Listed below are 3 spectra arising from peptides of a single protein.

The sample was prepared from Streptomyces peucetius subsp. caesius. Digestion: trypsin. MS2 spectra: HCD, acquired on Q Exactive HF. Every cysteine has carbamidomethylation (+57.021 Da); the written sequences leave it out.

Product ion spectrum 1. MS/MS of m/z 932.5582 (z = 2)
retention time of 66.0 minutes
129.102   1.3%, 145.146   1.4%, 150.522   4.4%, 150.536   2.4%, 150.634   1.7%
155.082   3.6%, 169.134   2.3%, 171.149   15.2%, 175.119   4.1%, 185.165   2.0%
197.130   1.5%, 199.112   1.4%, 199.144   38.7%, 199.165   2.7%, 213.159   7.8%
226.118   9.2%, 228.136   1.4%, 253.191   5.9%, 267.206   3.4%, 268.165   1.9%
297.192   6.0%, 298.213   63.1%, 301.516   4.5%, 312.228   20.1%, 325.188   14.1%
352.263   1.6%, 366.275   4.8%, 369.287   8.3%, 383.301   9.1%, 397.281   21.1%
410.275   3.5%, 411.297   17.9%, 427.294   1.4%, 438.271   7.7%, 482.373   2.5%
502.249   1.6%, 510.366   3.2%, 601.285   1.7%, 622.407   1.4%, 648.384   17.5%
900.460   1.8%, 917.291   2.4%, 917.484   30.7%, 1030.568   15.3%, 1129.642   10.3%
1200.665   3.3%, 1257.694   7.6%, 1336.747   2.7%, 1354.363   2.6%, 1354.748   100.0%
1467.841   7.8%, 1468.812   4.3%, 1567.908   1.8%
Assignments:
m/z 175.119: y1
m/z 648.384: y6
m/z 917.484: y9
m/z 1030.568: y10
m/z 1129.642: y11
m/z 1200.665: y12
m/z 1257.694: y13
m/z 1354.748: y14
m/z 1467.841: y15
m/z 199.144: b2
m/z 298.213: b3
m/z 397.281: b4
m/z 510.366: b5
m/z 900.460: y9-NH3
m/z 1336.747: y14-H2O
m/z 171.149: a2
m/z 369.287: a4
m/z 482.373: a5
m/z 155.082: internal-PG
m/z 185.165: internal-VL-CO
m/z 213.159: internal-VL
m/z 226.118: internal-PGA
m/z 228.136: internal-GAV
m/z 268.165: internal-LPG
m/z 312.228: internal-VVL
m/z 325.188: internal-PGAV
m/z 411.297: internal-VVVL
m/z 438.271: internal-PGAVL
Match: VVVVLPGAVLPGDFAIAAR (firm, 99%)

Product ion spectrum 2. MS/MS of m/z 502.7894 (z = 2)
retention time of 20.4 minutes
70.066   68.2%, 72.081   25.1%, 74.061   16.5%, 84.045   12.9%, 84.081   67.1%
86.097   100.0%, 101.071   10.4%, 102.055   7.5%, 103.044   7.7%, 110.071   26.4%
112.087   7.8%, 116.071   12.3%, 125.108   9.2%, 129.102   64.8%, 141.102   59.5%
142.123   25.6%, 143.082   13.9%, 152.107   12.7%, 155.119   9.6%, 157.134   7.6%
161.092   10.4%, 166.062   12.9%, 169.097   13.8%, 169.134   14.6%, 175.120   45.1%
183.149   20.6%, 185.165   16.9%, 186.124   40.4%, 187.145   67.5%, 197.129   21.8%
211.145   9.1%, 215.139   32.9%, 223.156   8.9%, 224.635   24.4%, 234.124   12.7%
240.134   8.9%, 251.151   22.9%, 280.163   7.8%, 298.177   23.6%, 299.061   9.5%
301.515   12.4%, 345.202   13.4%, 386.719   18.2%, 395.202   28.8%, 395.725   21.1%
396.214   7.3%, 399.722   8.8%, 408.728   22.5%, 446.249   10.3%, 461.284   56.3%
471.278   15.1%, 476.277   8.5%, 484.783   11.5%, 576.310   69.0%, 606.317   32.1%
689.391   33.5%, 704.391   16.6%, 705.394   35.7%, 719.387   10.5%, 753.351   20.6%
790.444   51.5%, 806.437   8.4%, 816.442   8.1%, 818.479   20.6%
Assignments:
m/z 175.120: y1
m/z 461.284: y4
m/z 576.310: y5
m/z 689.391: y6
m/z 345.202: y6^2
m/z 790.444: y7
m/z 395.725: y7^2
m/z 446.249: y8^2
m/z 215.139: b2
m/z 386.719: y7-H2O^2
m/z 197.129: b2-H2O
m/z 298.177: b3-H2O
m/z 187.145: a2
m/z 74.061: T immonium
m/z 84.081: K-NH3 immonium
m/z 86.097: L/I immonium
m/z 112.087: R-NH3 immonium
Match: LTTLDGTKR (firm, 99%)

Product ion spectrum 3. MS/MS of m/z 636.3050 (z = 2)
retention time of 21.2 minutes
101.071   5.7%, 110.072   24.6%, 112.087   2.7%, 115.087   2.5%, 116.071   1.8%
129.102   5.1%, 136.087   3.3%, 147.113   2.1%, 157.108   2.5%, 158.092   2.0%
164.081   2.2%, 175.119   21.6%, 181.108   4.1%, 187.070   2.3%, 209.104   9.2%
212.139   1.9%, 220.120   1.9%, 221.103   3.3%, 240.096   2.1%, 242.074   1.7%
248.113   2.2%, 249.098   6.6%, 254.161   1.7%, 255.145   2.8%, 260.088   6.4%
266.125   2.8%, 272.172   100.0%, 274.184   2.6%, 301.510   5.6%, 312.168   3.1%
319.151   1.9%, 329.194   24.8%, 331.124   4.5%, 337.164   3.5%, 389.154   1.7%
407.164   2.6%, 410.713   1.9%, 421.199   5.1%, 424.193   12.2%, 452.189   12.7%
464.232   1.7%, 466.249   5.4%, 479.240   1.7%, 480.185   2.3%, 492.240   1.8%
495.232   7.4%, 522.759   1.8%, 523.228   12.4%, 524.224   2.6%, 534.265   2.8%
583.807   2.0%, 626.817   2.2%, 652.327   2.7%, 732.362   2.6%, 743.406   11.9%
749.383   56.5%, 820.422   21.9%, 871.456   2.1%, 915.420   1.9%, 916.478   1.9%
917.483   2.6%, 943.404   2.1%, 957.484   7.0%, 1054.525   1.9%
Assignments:
m/z 175.119: y1
m/z 329.194: y3
m/z 466.249: y4
m/z 652.327: y5
m/z 749.383: y6
m/z 820.422: y7
m/z 410.713: y7^2
m/z 957.484: y8
m/z 479.240: y8^2
m/z 187.070: b2
m/z 452.189: b4
m/z 523.228: b5
m/z 943.404: b8
m/z 157.108: y1-H2O
m/z 158.092: y1-NH3
m/z 312.168: y3-NH3
m/z 732.362: y6-NH3
m/z 424.193: a4
m/z 495.232: a5
m/z 915.420: a8
m/z 181.108: internal-HA-CO
m/z 209.104: internal-HA
m/z 266.125: internal-QH
m/z 337.164: internal-QHA
m/z 421.199: internal-PWH
m/z 101.071: Q immonium
m/z 110.072: H immonium
m/z 112.087: R-NH3 immonium
Match: ADQHAPWHPGR (firm, 99%)

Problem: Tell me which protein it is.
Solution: Phenylalanine--tRNA ligase beta subunit (pheT, A0ABY6I5A8).

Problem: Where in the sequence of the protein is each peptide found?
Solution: VVVVLPGAVLPGDFAIAAR (98-116), LTTLDGTKR (296-304), ADQHAPWHPGR (673-683).

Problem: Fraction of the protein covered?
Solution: 39 of 837 residues covered (5%).